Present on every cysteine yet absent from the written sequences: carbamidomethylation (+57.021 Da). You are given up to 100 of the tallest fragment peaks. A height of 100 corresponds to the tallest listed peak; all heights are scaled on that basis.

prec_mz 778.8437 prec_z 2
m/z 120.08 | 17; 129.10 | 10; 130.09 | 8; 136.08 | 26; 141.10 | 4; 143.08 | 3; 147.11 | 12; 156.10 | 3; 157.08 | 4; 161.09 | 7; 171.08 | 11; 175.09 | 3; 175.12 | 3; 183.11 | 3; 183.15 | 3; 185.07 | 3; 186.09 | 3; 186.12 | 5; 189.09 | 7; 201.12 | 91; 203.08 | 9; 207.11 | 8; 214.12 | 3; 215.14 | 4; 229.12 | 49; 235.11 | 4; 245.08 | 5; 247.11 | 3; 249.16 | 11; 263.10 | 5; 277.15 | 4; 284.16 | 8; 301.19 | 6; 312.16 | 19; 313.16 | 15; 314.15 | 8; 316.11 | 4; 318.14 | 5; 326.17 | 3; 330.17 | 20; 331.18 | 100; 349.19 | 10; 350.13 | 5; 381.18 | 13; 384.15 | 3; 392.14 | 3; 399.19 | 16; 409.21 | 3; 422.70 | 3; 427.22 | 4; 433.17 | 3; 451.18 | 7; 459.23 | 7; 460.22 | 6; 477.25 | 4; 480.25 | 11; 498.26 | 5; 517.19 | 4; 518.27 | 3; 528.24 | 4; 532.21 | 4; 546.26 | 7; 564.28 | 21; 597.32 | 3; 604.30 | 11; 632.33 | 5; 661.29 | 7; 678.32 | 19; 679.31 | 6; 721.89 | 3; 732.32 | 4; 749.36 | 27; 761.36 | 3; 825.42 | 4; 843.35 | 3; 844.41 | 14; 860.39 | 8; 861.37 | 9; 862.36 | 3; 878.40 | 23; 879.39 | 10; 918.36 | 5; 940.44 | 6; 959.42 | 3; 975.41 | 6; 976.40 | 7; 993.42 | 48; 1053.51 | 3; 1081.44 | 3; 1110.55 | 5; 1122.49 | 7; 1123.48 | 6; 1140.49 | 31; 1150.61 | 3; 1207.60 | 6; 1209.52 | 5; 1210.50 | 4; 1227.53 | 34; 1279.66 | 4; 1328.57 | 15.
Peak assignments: 147.11: y1, 349.19: y2, 477.25: y3, 678.32: y5, 749.36: y6, 878.40: y7, 1140.49: y9, 1227.53: y10, 1328.57: y11, 229.12: b2, 330.17: b3, 129.10: y1-H2O, 130.09: y1-NH3, 331.18: y2-H2O, 459.23: y3-H2O, 460.22: y3-NH3, 732.32: y6-NH3, 860.39: y7-H2O, 1122.49: y9-H2O, 1209.52: y10-H2O, 1210.50: y10-NH3, 312.16: b3-H2O, 399.19: b4-H2O, 546.26: b5-H2O, 661.29: b6-H2O, 861.37: b8-H2O, 975.41: b9-H2O, 201.12: a2, 161.09: internal-TS-CO, 171.08: internal-TS-H2O, 186.09: internal-AN, 189.09: internal-TS, 207.11: internal-SF-CO, 215.14: internal-LT, 235.11: internal-SF, 245.08: internal-DE, 263.10: internal-FD, 316.11: internal-DEA, 350.13: internal-SFD, 451.18: internal-TSFD, 120.08: Imm-F
Assignment: DLTSFDEANSQW(ox)K (confidence 90%)
Calculated mass: 1555.6791 Da
Precursor mass error: -4.0 ppm
Intensity explained: 63%
Observed mass: 1555.673 Da
Residues the ladder does not order: D1-L2, F5-D6, N9-S10

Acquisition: organism=Segatella baroniae B14. Conditions of this sample: strain: B14; material: cells; medium: M2-B. Proteins were digested with trypsin. The instrument was Q Exactive HF, and the fragmentation method was HCD.